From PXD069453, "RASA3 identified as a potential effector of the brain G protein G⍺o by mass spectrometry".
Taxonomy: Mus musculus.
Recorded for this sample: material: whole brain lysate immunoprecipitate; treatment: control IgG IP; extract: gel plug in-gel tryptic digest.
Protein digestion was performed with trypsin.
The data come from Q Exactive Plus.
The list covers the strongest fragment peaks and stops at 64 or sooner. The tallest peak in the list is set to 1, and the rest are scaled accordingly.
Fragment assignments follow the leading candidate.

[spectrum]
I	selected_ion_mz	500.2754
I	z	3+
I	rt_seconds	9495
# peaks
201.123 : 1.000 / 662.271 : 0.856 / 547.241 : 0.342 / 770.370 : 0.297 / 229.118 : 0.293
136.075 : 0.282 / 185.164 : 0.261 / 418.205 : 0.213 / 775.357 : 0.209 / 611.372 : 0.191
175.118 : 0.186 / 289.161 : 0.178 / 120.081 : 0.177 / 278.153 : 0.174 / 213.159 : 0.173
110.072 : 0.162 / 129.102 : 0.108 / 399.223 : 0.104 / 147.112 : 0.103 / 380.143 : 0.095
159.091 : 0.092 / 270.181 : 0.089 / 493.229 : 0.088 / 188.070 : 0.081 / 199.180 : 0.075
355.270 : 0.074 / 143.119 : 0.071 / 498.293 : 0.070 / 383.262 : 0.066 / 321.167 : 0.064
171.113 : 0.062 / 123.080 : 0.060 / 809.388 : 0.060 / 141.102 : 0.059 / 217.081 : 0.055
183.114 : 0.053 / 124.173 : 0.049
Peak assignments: 175.12 y1, 289.16 y2, 418.21 y3, 547.24 y4, 662.27 y5, 775.36 y6, 213.16 b2, 270.18 b3, 383.26 b4, 611.37 b6, 493.23 y8-H2O^2, 185.16 a2, 355.27 a4, 143.12 int. GI-CO, 171.11 int. GI, 201.12 int. LD-CO, 229.12 int. LD, 399.22 int. GILD
Assignment: LVGILDILDEENR, high
Modified residues: none | Chemical formula: C65H111N17O23 | Calculated monoisotopic mass: 1497.8039 Da | Error: +0.3 ppm | Intensity explained: 68% | Backbone bonds with an ion: 10 of 12 | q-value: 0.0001 | From protein: Unconventional myosin-VI (Myo6, Q64331) | Position in protein: 522-534 | Order not fixed by the main ion series: L1-V2, L5-D6